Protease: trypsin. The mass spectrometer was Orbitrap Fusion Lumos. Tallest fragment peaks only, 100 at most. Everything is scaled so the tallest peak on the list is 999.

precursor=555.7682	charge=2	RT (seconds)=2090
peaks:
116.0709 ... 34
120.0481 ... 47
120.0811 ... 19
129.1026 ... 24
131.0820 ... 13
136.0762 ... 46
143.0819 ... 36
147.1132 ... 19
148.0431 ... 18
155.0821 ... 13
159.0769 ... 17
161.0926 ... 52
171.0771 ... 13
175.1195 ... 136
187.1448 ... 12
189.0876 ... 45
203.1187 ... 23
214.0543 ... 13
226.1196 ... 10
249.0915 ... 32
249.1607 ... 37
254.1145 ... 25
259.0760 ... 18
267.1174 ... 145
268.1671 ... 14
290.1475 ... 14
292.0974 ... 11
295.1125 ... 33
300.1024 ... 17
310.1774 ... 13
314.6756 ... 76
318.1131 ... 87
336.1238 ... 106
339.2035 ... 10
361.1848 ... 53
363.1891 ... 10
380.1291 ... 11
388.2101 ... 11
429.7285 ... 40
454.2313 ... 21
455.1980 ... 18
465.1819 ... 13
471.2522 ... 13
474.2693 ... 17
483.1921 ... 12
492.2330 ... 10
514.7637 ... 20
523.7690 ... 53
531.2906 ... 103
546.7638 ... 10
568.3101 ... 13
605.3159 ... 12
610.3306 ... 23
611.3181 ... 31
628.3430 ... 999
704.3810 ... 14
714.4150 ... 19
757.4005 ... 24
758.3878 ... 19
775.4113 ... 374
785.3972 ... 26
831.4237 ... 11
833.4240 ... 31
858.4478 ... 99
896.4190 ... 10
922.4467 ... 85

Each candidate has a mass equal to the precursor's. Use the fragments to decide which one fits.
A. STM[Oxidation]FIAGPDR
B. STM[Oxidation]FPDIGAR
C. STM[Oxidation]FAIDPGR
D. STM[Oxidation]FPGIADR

Choice D (STM[Oxidation]FPGIADR).

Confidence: confident, 99%
Interpreted peaks:
immonium F	120.0811
int PG	155.0821
a2+	161.0926
b2-H2O+	171.0771
y1+	175.1195
b2+	189.0876
int TM[Oxidation]	249.0915
int M[Oxidation]F-CO	267.1174
int PGI	268.1671
y2+	290.1475
int M[Oxidation]F	295.1125
y6++	314.6756
b3-H2O+	318.1131
b3+	336.1238
int PGIA	339.2035
y3+	361.1848
y7++	388.2101
int PGIAD	454.2313
a4+	455.1980
b4-H2O+	465.1819
y4+	474.2693
b4+	483.1921
precursor-CH4SO++	523.7690
y5+	531.2906
precursor-H2O++	546.7638
y6-H2O+	610.3306
y6-NH3+	611.3181
y6+	628.3430
y7-H2O+	757.4005
y7-NH3+	758.3878
y7+	775.4113
y8-CH4SO+	858.4478
y8+	922.4467